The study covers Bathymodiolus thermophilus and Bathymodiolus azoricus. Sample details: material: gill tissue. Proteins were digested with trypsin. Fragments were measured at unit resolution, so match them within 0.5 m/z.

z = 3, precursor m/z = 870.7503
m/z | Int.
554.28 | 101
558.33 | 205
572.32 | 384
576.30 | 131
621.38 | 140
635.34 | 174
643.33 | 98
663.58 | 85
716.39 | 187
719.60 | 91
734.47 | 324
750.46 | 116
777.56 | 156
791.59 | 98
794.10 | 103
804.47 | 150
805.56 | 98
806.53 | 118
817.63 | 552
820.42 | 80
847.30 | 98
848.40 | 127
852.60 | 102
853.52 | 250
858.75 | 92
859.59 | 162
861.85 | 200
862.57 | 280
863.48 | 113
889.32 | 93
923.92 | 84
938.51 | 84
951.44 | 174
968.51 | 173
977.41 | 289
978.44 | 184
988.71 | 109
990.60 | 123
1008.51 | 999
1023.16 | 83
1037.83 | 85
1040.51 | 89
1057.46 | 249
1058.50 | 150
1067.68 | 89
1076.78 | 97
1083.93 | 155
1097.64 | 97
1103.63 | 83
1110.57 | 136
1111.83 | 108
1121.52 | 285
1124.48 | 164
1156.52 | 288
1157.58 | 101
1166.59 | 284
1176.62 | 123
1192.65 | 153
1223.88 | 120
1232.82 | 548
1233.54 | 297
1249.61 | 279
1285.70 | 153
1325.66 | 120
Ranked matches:
1. TTANAGGVSNAIVESNFDGGLDEMIK	strong
PTMs: none
Formula: C109H176N30O42S
Bonds covered: 8 of 25
Neutral mass: 2609.229 Da
Fragment assignments: 635.34: y_5; 643.33: b_14 2+; 777.56: y_14 2+; 817.63: b_17 2+; 977.41: y_9; 978.44: y_9 13C; 988.71: b_21 2+; 1040.51: b_12-NH3; 1057.46: b_12; 1058.50: b_12 13C; 1110.57: b_23 2+; 1124.48: y_10; 1156.52: b_13; 1157.58: b_13 13C; 1232.82: b_25 2+; 1325.66: y_12